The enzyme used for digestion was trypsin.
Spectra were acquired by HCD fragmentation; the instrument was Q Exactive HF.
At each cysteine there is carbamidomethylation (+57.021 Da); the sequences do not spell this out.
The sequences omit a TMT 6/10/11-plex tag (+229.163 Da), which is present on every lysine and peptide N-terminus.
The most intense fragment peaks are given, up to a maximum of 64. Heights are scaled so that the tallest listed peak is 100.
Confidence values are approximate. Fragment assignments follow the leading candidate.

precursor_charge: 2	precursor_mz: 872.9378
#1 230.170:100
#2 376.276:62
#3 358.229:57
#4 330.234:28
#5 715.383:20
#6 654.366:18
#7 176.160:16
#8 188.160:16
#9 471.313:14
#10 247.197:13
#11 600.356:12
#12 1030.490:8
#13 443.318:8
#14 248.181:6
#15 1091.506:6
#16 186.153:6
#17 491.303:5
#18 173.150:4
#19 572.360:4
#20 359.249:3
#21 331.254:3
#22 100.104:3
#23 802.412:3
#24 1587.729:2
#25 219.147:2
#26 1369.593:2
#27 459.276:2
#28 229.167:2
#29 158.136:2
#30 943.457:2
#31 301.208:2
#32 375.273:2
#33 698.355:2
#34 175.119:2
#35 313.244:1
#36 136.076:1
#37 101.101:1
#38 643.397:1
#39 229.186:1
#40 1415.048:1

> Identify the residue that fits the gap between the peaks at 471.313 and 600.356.
The gap comes to 129.043. The residue that fits is glutamate (E), residue mass 129.043.

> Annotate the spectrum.
376.276 -> y1, 491.303 -> y2, 654.366 -> y3, 943.457 -> y6, 1030.490 -> y7, 358.229 -> b1, 471.313 -> b2, 600.356 -> b3, 715.383 -> b4, 802.412 -> b5, 1091.506 -> b8, 1369.593 -> b10, 359.249 -> y1-NH3, 698.355 -> b4-NH3, 330.234 -> a1, 443.318 -> a2, 572.360 -> a3, 136.076 -> imm. Y, 230.170 -> tag ion

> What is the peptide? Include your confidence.
QIEDSSSDYDK
Assignment confidence: 99%